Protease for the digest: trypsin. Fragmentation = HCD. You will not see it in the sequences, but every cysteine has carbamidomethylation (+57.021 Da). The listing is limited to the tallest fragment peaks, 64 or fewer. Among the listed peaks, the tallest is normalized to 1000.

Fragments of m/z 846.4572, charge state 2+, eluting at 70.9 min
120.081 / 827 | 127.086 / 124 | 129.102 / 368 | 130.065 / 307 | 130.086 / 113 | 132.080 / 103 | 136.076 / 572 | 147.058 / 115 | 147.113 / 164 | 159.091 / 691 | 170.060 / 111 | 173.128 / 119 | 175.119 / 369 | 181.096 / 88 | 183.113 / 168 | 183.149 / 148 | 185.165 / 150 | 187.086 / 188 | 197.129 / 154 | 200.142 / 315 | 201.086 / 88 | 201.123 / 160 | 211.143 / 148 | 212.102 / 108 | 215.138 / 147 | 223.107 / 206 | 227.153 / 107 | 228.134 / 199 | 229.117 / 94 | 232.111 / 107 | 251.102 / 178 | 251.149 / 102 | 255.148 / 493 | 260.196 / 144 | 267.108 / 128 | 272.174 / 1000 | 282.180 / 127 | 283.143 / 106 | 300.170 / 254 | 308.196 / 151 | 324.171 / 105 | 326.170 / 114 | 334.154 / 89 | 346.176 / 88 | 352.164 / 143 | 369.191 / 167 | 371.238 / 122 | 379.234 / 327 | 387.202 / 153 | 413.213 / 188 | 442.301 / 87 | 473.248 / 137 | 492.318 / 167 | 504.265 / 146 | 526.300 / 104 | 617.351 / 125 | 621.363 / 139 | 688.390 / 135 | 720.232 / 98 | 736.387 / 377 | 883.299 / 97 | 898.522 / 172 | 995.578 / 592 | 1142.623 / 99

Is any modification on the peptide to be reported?
Negative.

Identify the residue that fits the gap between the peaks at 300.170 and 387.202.
The gap is 87.032, which matches serine (S), residue mass 87.032.

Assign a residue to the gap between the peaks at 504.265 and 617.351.
The two peaks differ by 113.086; this matches leucine or isoleucine (L/I), residue mass 113.084.

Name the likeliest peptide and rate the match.
WLSYFPPLAIEDLK (99%)

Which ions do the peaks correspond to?
120.081 [imm. F], 129.102 [y1-H2O], 130.086 [y1-NH3], 136.076 [imm. Y], 147.113 [y1], 159.091 [imm. W], 173.128 [internal-LS-CO], 183.113 [internal-LS-H2O], 183.149 [internal-PL-CO], 201.123 [internal-LS], 211.143 [internal-PL], 223.107 [internal-SY-CO], 229.117 [internal-DL], 251.102 [internal-SY], 260.196 [y2], 272.174 [a2], 282.180 [internal-PLA], 300.170 [b2], 308.196 [internal-PPL], 369.191 [b3-H2O], 379.234 [internal-PPLA], 387.202 [b3], 492.318 [internal-PPLAI], 504.265 [y4], 617.351 [y5], 621.363 [internal-PPLAIE], 688.390 [y6], 898.522 [y8], 995.578 [y9]

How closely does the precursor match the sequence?
The deviation from the calculated m/z of 846.4558 is +1.7 ppm.

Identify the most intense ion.
The identity of the m/z 272.174 peak is a2: the first 2 residues (WL), charge 1+, minus CO.

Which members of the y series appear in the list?
y1, y2, y4, y5, y6, y8 and y9.